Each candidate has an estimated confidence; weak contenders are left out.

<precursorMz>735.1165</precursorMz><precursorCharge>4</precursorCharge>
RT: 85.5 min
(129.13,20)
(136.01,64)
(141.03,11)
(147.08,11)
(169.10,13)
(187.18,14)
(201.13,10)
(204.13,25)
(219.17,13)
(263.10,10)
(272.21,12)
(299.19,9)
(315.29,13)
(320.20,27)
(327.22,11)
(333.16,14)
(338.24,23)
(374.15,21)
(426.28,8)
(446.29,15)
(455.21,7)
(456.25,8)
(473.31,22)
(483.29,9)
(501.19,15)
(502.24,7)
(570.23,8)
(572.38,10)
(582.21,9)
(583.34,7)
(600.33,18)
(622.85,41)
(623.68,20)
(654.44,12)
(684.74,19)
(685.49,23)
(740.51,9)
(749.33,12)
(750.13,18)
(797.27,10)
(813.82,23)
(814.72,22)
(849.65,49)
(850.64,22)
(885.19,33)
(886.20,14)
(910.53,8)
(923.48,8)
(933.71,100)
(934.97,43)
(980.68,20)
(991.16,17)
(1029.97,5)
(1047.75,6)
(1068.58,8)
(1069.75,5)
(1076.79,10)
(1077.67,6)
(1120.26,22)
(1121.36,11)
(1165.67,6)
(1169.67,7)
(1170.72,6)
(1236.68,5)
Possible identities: {"SSYYVVSGNDPAAEEPSRAVLDALLEGK": "99%"}
PTMs: none
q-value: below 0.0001
Protein's organism: Mus musculus
Order taken from the database: S1-Y3, G8-D10, A13-E14, E15-L24, G27-K28
Marked peaks:
204.13 → y2
333.16 → y3
446.29 → y4
749.33 → y14++
849.65 → y16++
885.19 → y17++
933.71 → y18++
622.85 → y18+++
1076.79 → y21++
1120.26 → y22++
338.24 → b3
501.19 → b4
600.33 → b5
129.13 → y1-H2O
187.18 → y2-NH3
740.51 → y14-H2O++
320.20 → b3-H2O
483.29 → b4-H2O
582.21 → b5-H2O
147.08 → y1 or a2
991.16 → y19++ or b19++
136.01 → immonium Y
502.24 → b4 isotope

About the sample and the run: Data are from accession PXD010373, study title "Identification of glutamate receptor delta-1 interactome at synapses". The sample comes from Mus musculus. Experimental condition: strain: Swiss; material: brain synaptic membrane fraction; time: postnatal day 15; extract: immunoprecipitation, on-bead tryptic digest. Digestion of the proteins employed trypsin. Instrument used: Orbitrap Fusion Lumos. Fragmentation used: HCD. Fragments were measured at unit resolution, so match them within 0.5 m/z.